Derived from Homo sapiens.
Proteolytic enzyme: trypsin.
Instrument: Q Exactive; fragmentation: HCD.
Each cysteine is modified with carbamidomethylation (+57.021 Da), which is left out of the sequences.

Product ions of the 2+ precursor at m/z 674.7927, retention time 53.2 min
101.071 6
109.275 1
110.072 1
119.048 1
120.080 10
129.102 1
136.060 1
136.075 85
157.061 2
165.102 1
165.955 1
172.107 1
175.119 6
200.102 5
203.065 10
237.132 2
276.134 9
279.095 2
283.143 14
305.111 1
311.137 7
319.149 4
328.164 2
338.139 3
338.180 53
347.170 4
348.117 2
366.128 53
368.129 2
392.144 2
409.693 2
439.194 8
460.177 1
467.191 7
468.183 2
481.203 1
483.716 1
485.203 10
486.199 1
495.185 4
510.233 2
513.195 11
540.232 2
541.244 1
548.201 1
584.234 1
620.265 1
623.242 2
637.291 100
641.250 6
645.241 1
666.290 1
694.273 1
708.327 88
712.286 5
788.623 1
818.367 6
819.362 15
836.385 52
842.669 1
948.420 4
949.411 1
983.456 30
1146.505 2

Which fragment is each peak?
y1 175.12 | y2 338.18 | y5 637.29 | y5++ 319.15 | y6 708.33 | y7 836.39 | y8 983.46 | y9 1146.51 | b2 203.07 | b3 366.13 | b4 513.20 | b5 641.25 | b6 712.29 | y5-NH3 620.27 | y7-H2O 818.37 | y7-NH3 819.36 | y7-H2O++ 409.69 | y8-NH3++ 483.72 | b3-H2O 348.12 | b4-H2O 495.19 | b5-H2O 623.24 | b6-H2O 694.27 | a4 485.20 | int. QA-CO 172.11 | int. QA 200.10 | int. FQ 276.13 | int. DY 279.10 | int. YF-CO 283.14 | int. YF 311.14 | int. FQA 347.17 | int. YFQ 439.19 | int. YFQA 510.23 | imm Q 101.07 | imm F 120.08 | imm Y 136.08

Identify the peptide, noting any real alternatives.
1. SDYFQAPSDYR	0.99